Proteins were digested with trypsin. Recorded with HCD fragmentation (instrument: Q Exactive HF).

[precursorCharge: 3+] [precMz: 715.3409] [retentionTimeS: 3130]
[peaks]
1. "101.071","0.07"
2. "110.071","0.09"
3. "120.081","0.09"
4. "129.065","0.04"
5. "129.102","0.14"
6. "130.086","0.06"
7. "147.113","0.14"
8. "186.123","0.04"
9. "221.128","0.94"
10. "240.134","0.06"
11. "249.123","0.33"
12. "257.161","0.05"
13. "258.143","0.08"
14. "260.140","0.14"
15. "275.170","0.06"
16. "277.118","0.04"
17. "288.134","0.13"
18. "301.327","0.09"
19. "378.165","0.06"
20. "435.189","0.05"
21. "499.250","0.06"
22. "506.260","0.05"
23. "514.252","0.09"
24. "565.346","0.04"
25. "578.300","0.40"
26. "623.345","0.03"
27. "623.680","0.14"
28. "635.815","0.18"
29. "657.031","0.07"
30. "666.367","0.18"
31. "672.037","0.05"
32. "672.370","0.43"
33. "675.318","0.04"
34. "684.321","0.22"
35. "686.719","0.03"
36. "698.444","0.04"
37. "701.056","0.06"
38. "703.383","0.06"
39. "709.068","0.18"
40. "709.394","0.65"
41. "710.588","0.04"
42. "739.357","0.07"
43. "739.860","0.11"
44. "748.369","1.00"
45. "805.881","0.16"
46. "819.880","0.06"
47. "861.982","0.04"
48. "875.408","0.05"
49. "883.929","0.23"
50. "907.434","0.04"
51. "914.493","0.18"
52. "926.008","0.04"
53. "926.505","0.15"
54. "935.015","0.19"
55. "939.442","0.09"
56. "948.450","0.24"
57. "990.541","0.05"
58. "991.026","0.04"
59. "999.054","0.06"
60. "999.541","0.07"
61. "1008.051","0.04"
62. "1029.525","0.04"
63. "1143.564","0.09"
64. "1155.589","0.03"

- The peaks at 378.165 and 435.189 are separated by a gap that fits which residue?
  The gap comes to 57.024. The residue that fits is glycine (G), residue mass 57.021.

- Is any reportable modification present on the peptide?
  Yes: deamidation on N9.

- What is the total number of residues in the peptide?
  Length: 18 residues.

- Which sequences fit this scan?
  TFEGVDPQN(deam)TSMRDVYRK (prob. 0.98)

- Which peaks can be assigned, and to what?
  101.071: imm(Q)
120.081: imm(F)
129.102: y1-H2O+
130.086: y1-NH3+
147.113: y1+
221.128: a2+
249.123: b2+
277.118: int. FE
378.165: b3+
435.189: b4+
565.346: y4+
578.300: y9++
635.815: y10++
739.357: y12-H2O++
739.860: y12-NH3++
748.369: y12++
805.881: y13++
875.408: y15-NH3++
883.929: y15++
939.442: y16-H2O++
948.450: y16++
1155.589: y9+

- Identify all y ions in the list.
  y1, y4, y9, y10, y12, y13, y15 and y16.

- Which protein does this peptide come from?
  Rab GDP dissociation inhibitor alpha (Gdi1, P50396), residues 157 to 174.

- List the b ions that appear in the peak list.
  b2, b3 and b4.

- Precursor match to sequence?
  The calculated m/z comes out at 715.3407, for an error of +0.2 ppm.